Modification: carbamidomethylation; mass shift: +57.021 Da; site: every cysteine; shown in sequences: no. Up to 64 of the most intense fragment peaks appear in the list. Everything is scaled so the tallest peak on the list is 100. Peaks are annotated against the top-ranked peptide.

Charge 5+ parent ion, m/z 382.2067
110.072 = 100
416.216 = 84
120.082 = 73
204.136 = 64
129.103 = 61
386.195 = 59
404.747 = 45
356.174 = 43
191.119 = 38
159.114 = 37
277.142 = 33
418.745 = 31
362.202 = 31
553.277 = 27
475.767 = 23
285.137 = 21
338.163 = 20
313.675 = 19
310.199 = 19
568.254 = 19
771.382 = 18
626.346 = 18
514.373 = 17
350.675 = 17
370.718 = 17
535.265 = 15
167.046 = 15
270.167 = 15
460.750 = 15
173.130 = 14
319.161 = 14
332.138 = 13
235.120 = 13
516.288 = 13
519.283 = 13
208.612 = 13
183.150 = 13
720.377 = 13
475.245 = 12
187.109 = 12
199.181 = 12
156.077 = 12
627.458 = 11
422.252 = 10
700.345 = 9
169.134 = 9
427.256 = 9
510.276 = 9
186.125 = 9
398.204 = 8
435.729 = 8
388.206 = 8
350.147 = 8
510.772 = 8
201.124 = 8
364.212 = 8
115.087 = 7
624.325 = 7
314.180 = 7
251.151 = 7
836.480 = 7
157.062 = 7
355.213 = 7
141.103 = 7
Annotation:
mz,ion
204.136,y2 +GK
319.161,y3 +D
416.216,y4 +P
208.612,y4(2+)
553.277,y5 +H
277.142,y5(2+)
700.345,y6 +F
350.675,y6(2+)
771.382,y7 +A
386.195,y7(2+)
435.729,y8(2+) +V
422.252,b4
626.346,b6 +FG
313.675,b6(2+)
362.202,b7(2+) +P
836.480,b8 +I
418.745,b8(2+)
475.767,b9(2+) +N
519.283,b10(2+) +S
129.103,y1-18
186.125,y2-18
187.109,y2-17
398.204,y4-18
535.265,y5-18
510.276,b10-18(2+)
510.772,b10-17(2+)
235.120,internal-HP
285.137,internal-HF
350.147,internal-HPD
356.174,internal-AFH
110.072,immonium H
120.082,immonium F
Top candidate: VKGHFGPINSVAFHPDGK
Confidence: very strong, 99%
Close rivals: n/a
PTMs: none
Chemical formula: C88H131N25O23
Explained intensity: 66%
Cleavages seen: 12 of 17
From protein: Eukaryotic translation initiation factor 3 subunit I (EIF3I, Q13347)
Protein positions: 281-298
Organism: Homo sapiens
Observed mass: 1905.997 Da
Stretches of unproven order: V1-H4, F5-G6, G17-K18

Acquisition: Sampled organism(s): Homo sapiens. Protease used: trypsin. Spectra were acquired by HCD fragmentation.